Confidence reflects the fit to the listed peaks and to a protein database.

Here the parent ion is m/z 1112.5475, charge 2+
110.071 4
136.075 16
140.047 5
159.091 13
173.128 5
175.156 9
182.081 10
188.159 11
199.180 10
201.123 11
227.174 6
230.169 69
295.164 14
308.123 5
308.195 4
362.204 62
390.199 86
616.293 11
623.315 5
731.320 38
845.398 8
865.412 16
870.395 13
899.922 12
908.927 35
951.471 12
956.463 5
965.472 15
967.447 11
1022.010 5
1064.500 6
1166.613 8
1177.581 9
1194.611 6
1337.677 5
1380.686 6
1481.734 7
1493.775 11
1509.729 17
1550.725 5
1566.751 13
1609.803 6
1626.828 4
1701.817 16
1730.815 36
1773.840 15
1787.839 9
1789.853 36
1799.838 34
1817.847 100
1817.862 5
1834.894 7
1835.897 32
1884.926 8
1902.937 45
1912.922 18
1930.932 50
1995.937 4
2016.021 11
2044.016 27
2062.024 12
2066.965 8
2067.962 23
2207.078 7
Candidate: [TMT6plex]-C[Carbamidomethyl]PEDRPPLWEGYSLLY - confident
Modifications: a TMT 6/10/11-plex tag on the N-terminus and carbamidomethylation on C1
Elemental formula: C100[13C]4H151N22[15N]O29S
Share of listed intensity explained: 51%
Bonds covered: 12 of 15
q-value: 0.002
Precursor neutral mass: 2223.080 Da
Termini: one end was not made by the enzyme
Order not fixed by the main ion series: P2-E3, P6-L8
Fragment assignments: {"182.08": "y1", "295.16": "y2", "1337.68": "y11", "1493.78": "y12", "1834.89": "y15", "390.20": "b1", "616.29": "b3", "731.32": "b4", "1194.61": "b8", "1380.69": "b9", "1509.73": "b10", "1566.75": "b11", "865.41": "b12^2+", "908.93": "b13^2+", "965.47": "b14^2+", "1022.01": "b15^2+", "1817.86": "y15-NH3", "870.40": "b5-NH3", "967.45": "b6-NH3", "1064.50": "b7-NH3", "1177.58": "b8-NH3", "899.92": "b13-H2O^2+", "956.46": "b14-H2O^2+", "362.20": "a1", "1166.61": "a8", "1481.73": "a10", "173.13": "internal-SL-CO", "199.18": "internal-LL-CO", "201.12": "internal-SL", "227.17": "internal-LL", "308.12": "internal-GYS", "308.20": "internal-PPL", "623.32": "internal-PPLWE", "136.08": "immonium Y", "159.09": "immonium W", "230.17": "intact tag"}

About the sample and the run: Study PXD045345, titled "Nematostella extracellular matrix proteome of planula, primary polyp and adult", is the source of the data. The sample derives from Nematostella vectensis. The sample: material: decellularized mesoglea (extracellular matrix). The protease used was trypsin. Instrument used: Q Exactive.